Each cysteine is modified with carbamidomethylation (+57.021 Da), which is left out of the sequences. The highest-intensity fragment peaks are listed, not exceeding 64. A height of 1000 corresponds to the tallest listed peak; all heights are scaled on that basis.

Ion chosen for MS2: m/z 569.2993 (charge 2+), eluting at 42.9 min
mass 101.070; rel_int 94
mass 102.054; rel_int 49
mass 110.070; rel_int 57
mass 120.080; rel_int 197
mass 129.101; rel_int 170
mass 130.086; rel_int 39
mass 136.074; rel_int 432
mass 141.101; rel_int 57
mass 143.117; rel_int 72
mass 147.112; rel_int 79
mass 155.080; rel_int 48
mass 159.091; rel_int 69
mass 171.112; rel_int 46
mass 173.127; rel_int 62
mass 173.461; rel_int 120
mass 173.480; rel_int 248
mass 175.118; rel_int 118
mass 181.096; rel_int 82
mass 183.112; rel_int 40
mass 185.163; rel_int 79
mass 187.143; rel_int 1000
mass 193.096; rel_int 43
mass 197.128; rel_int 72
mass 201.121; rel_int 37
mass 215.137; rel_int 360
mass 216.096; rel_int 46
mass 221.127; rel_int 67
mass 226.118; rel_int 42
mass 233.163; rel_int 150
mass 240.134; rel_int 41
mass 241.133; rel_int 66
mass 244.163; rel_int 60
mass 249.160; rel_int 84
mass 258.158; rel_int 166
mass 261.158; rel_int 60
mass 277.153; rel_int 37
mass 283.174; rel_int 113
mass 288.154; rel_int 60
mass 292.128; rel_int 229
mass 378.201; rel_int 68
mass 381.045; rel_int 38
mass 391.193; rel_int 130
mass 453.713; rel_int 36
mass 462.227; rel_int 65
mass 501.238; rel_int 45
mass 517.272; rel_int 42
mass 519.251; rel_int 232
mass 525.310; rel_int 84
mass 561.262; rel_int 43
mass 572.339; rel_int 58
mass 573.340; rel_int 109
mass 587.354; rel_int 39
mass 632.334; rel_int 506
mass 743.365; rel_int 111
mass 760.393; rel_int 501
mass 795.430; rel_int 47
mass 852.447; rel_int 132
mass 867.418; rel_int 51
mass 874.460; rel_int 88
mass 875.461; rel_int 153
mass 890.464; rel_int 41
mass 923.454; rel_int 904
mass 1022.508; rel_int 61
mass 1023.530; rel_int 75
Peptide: TLYQIQSER, probability 99%
Intensity explained: 60%
Bonds covered: 6 of 8
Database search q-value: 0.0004
Protein's organism: Labeo rohita
Residues whose order the peaks leave open: T1-L2, S7-E8
Identified fragments: y1 175.118; y3 391.193; y4 519.251; y5 632.334; y6 760.393; y7 923.454; y7++ 462.227; b2 215.137; b3 378.201; y4-H2O 501.238; y6-NH3 743.365; y7-NH3++ 453.713; b2-H2O 197.128; a2 187.143; QS internal 216.096; LY-CO internal 249.160; LY internal 277.153; YQ internal 292.128; immonium Q 101.070; immonium E 102.054; immonium Y 136.074

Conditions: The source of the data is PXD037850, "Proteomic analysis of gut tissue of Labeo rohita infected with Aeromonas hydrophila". Species: Labeo rohita. Sample details: material: intestine tissue; treatment: vehicle (PBS injection); time: 48 hours post infection. Proteins were cut into peptides with trypsin. MS/MS on Orbitrap Fusion, fragmentation by HCD.